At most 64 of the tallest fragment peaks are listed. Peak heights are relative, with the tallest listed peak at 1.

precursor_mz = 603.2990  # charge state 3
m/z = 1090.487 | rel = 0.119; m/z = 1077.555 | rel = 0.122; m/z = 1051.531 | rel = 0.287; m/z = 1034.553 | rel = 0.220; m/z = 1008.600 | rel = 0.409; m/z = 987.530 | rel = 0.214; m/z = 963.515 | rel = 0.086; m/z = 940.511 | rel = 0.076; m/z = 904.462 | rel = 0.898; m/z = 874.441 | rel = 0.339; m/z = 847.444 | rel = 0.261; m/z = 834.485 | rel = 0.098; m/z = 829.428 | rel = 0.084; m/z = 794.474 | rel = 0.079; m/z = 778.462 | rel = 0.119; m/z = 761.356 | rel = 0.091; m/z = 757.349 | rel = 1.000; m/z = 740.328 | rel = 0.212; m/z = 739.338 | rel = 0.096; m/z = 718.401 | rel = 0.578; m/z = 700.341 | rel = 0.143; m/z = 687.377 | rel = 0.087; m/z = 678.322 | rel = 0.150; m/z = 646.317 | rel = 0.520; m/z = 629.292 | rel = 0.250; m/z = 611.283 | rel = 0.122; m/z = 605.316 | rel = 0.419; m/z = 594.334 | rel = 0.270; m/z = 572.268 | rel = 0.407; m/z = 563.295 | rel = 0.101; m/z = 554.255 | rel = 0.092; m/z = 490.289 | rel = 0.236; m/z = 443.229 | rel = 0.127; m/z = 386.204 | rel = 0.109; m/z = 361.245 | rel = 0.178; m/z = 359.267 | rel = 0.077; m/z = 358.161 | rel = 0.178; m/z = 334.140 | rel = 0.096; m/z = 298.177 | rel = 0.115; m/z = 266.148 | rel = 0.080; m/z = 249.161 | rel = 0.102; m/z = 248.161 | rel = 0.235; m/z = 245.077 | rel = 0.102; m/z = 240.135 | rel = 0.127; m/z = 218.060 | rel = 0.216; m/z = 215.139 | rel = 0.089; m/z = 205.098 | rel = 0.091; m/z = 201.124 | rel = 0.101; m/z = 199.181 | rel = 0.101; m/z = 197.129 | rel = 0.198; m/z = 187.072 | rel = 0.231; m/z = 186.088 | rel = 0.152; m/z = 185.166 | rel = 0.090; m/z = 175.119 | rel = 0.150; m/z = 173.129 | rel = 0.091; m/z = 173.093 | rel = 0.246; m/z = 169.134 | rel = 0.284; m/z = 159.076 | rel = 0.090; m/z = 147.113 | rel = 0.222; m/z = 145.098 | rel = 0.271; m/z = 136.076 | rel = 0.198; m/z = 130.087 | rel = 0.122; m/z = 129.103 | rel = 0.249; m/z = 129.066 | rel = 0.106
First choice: KGEAGEGQFGELDELTK (very high)
Formula: C77H122N20O30 | Theoretical neutral mass: 1806.8636 Da | Explained intensity: 59% | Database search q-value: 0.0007 | Species: Sordaria macrospora | Precursor neutral mass: 1806.875 Da
What each peak is:
y1 147.113
y2 248.161
y3 361.245
y4 490.289
y5 605.316
y6 718.401
y7 847.444
y8 904.462
y9 1051.531
b4 386.204
b5 443.229
b6 572.268
b7 629.292
b8 757.349
b11 1090.487
y1-H2O 129.103
y1-NH3 130.087
y7-H2O 829.428
b6-H2O 554.255
b7-H2O 611.283
b8-H2O 739.338
b8-NH3 740.328
int. AG 129.066
int. GE-CO 159.076
int. GQ 186.088
int. GE 187.072
int. LT-H2O 197.129
int. FG 205.098
int. LT 215.139
int. DE 245.077
int. FGE 334.140
int. ELD 358.161

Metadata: Organism(s): Sordaria macrospora. Conditions of this sample: material: mycelium; medium: Sordaria Westergaard's medium with 50 nM biotin and 40 mg/L arginine; time: 4 days growth; treatment: biotin boost 10 µM, 30 min; extract: biotin affinity purification (Strep-Tactin). Proteolysis was carried out with trypsin. The spectra were recorded on Q Exactive HF. The peak lists were processed by MaxQuant, which moves fragments of known charge to their 1+ m/z.